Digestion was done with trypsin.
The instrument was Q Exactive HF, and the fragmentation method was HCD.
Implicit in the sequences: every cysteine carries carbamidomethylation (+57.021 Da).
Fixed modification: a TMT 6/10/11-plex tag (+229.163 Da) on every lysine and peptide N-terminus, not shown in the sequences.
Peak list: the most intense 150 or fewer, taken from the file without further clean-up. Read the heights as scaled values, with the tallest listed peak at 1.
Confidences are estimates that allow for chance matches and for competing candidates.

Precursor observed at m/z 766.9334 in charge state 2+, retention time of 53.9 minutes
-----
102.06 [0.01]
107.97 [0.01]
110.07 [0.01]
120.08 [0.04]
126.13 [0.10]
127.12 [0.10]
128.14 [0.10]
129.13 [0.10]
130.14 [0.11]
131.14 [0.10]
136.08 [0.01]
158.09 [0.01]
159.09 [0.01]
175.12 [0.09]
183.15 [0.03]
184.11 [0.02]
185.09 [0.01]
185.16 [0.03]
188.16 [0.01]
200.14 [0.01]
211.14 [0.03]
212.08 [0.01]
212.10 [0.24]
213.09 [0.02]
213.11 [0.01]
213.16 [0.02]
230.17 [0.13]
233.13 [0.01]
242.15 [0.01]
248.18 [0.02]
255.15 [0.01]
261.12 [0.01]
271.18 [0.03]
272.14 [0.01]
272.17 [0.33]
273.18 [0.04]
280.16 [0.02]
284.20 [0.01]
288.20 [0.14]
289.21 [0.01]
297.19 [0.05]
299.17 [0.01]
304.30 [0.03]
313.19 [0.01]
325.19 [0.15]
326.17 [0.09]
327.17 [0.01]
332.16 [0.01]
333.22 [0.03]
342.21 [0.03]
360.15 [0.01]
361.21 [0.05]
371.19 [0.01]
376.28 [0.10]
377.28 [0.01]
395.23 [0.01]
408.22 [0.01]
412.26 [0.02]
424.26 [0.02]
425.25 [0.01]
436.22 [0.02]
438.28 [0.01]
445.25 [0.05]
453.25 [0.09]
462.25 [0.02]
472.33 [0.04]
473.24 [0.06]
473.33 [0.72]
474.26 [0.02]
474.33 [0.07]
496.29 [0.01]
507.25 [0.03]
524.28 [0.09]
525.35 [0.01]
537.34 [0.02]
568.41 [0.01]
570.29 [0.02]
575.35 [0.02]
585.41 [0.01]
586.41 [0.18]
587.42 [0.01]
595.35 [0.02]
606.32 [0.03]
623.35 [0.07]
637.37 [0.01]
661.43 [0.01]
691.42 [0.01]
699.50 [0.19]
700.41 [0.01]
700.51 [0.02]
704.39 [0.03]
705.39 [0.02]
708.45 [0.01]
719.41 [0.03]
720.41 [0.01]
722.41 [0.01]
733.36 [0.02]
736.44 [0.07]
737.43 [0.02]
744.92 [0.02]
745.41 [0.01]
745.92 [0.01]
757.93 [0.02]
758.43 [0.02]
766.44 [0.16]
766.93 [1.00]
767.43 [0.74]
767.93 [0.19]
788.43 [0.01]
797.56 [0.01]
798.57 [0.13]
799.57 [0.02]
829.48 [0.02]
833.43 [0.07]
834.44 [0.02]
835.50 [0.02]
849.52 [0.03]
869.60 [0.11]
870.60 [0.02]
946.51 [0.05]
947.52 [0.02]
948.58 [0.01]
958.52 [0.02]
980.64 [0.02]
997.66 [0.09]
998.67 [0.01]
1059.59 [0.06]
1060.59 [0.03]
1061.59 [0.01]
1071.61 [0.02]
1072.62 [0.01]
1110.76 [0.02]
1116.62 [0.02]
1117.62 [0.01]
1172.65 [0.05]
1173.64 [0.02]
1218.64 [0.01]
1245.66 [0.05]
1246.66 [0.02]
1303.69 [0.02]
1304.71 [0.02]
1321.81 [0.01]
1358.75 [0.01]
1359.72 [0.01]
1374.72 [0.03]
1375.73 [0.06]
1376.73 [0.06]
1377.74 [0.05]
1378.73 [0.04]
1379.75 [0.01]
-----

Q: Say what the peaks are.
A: 102.06 immonium E, 126.13 tag reporter, 127.12 tag reporter, 128.14 tag reporter, 129.13 tag reporter, 130.14 tag reporter, 131.14 tag reporter, 158.09 y1-NH3, 175.12 y1, 230.17 cleaved tag, 271.18 y2-NH3, 288.20 y2, 289.21 y2 M+1, 333.22 a1, 361.21 b1, 462.25 b2, 575.35 b3, 704.39 b4, 705.39 b4 M+1, 757.93 prec-H2O++, 758.43 prec-H2O++ M+1, 766.93 prec++, 767.43 prec++ M+1, 767.93 prec++ M+2, 829.48 y7, 833.43 b5, 834.44 b5 M+1, 946.51 b6, 947.52 b6 M+1, 958.52 y8, 1059.59 b7, 1060.59 b7 M+1, 1061.59 b7 M+2, 1071.61 y9, 1072.62 y9 M+1, 1116.62 b8, 1117.62 b8 M+1, 1172.65 y10, 1173.64 y10 M+1, 1245.66 b9, 1246.66 b9 M+1, 1358.75 b10

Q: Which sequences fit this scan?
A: MTLEELLGEIR
Posterior probability: 99%

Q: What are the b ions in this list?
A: b1, b2, b3, b4, b5, b6, b7, b8, b9 and b10.

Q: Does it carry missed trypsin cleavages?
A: It has none.